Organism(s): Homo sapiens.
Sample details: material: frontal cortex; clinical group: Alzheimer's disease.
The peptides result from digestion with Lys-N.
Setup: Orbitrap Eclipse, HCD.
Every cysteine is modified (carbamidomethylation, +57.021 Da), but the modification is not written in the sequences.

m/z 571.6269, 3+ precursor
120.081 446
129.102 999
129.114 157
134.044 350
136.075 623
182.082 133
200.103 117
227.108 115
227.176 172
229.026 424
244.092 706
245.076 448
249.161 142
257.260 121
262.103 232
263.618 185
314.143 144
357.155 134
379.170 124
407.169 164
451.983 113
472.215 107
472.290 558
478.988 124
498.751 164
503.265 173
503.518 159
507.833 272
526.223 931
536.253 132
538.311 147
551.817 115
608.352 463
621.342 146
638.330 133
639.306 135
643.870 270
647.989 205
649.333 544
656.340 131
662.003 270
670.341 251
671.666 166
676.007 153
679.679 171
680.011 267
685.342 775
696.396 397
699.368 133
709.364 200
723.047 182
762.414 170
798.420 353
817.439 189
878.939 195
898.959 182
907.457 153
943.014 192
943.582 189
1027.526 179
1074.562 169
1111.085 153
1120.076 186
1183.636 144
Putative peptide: KEAPCVLIYIPDGHT
P(correct): 90%
PTMs: only the fixed ones | Formula: C77H121N19O23S | Precursor error: -0.9 ppm | Intensity explained: 21% | Bond coverage: 5 of 14 | From protein: Bifunctional glutamate/proline--tRNA ligase (EPRS1, P07814) | Residues: 693-707 | Organism: Homo sapiens | Order taken from the database: K1-V6, I8-Y9, P11-D12, G13-T15
Labelled peaks:
314.143: y(3)
526.223: y(5)
263.618: y(5) 2+
639.306: y(6)
685.342: b(6)
798.420: b(7)
1074.562: b(9)
407.169: internal PDGH
136.075: imm. Y